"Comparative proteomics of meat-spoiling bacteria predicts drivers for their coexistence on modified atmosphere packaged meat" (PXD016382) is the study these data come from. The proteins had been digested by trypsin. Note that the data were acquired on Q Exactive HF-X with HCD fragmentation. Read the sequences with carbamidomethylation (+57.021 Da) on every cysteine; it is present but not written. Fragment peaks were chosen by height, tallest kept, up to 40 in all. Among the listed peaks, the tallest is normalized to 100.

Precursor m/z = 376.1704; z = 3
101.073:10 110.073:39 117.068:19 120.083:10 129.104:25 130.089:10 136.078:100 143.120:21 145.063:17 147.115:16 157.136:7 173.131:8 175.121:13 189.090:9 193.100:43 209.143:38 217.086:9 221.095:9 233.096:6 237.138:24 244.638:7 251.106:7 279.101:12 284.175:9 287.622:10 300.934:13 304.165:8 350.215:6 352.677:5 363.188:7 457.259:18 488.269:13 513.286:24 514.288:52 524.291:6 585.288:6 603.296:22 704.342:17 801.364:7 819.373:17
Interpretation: SGYDTN[+0.9840]GFHK (0.99)
Mods: deamidation on N6; Elemental formula: C49H67N13O18; Theoretical neutral mass: 1125.4727 Da; Precursor mass error: +14.8 ppm; Matched intensity: 60%; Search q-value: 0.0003; Taxon: Carnobacterium maltaromaticum; Order not fixed by the main ion series: S1-G2, G7-F8
Fragment annotation: {"147.115": "y1", "284.175": "y2", "488.269": "y4", "244.638": "y4(2+)", "603.296": "y5", "704.342": "y6", "352.677": "y6(2+)", "819.373": "y7", "145.063": "b2", "129.104": "y1-H2O", "130.089": "y1-NH3", "801.364": "y7-H2O", "117.068": "a2", "189.090": "internal-DT-CO", "193.100": "internal-GY-CO", "217.086": "internal-DT", "221.095": "internal-GY", "251.106": "internal-YD-CO", "279.101": "internal-YD", "110.073": "imm H", "120.083": "imm F", "136.078": "imm Y"}